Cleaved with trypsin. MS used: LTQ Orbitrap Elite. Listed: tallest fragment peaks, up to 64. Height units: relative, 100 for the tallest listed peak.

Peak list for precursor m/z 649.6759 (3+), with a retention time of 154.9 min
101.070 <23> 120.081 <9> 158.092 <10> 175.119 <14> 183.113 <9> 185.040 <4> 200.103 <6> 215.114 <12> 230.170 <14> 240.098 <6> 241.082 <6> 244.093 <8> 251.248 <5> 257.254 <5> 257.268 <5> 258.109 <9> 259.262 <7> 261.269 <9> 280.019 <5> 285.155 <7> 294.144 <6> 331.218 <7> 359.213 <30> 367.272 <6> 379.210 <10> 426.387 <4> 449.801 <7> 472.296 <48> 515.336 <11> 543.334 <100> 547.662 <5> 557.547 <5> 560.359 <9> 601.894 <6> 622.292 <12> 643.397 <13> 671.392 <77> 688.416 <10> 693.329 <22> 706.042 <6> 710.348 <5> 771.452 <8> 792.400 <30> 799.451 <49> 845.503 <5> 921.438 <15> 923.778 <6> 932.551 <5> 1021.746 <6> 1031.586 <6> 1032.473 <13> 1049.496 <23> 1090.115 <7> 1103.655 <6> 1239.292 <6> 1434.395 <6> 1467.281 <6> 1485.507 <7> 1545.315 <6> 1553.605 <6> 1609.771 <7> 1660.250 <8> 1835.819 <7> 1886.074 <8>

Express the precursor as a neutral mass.
The neutral mass is 1946.006 Da, from (m/z − 1.00728) × 3.

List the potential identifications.
1) [TMT6plex]-ELAQQVQEVANEFGR 0.99

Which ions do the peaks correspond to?
543.334  b3
671.392  b4
799.451  b5
472.296  b2
359.213  b1
792.400  y7
101.070  imm(Q)
1049.496  y9
693.329  y6
921.438  y8
175.119  y1
230.170  intact tag
1032.473  y9-NH3
643.397  a4
622.292  y5
215.114  y2-NH3
515.336  a3
379.210  y3
158.092  y1-NH3
120.081  imm(F)
258.109  QE internal
771.452  a5
244.093  NE internal
331.218  a1
285.155  VAN internal
240.098  QE-H2O internal
200.103  AQ internal

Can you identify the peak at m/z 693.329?
m/z 693.329 is due to y6, that is, the last 6 residues (ANEFGR), charge 1+.

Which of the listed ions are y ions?
y1, y3, y5, y6, y7, y8 and y9.